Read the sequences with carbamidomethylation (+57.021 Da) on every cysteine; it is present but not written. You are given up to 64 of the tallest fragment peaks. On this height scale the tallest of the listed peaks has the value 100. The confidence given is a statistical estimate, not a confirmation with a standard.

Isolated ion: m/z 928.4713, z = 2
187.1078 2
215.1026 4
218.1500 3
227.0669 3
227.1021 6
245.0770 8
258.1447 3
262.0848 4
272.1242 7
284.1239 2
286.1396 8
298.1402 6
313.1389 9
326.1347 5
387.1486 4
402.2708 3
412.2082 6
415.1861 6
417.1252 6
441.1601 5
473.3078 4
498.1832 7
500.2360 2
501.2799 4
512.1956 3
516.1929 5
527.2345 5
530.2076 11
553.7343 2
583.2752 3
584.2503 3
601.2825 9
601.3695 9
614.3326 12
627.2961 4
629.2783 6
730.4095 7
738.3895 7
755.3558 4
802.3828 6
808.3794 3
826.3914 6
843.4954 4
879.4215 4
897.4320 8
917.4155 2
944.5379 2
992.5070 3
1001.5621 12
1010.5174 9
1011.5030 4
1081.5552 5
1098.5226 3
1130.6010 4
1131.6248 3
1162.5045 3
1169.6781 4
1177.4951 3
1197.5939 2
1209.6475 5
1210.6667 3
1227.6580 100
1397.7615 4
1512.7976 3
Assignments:
- 218.1500: y2
- 402.2708: y4
- 473.3078: y5
- 601.3695: y7
- 730.4095: y8
- 843.4954: y9
- 944.5379: y10
- 1001.5621: y11
- 501.2799: y11^2+
- 1130.6010: y12
- 1227.6580: y13
- 614.3326: y13^2+
- 1397.7615: y15
- 1512.7976: y16
- 245.0770: b2
- 516.1929: b5
- 629.2783: b6
- 1209.6475: y13-18
- 227.0669: b2-18
- 326.1347: b3-18
- 441.1601: b4-18
- 498.1832: b5-18
- 601.2825: a6
- 187.1078: int DV-28
- 215.1026: int DV
- 227.1021: int PE
- 272.1242: int VDG
- 284.1239: int PEG
- 286.1396: int DGL
- 387.1486: int DVDG
- 627.2961: int PEGTLE
Sequence: EDVDGLPEGTLEGAAALAK, firm, 99%
Mods: none; Molecular formula: C79H130N20O31; Monoisotopic mass: 1854.9211 Da; Mass error: +3.7 ppm; Bonds covered: 14 of 18; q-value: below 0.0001; Precursor neutral mass: 1854.928 Da

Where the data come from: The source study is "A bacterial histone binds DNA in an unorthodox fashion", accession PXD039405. The sample: organism: Bdellovibrio bacteriovorus; material: cells; extract: whole cell extract; method: Q Exactive, HCD, 120 min gradient. The digest was prepared with trypsin. For these spectra the fragmentation method was HCD.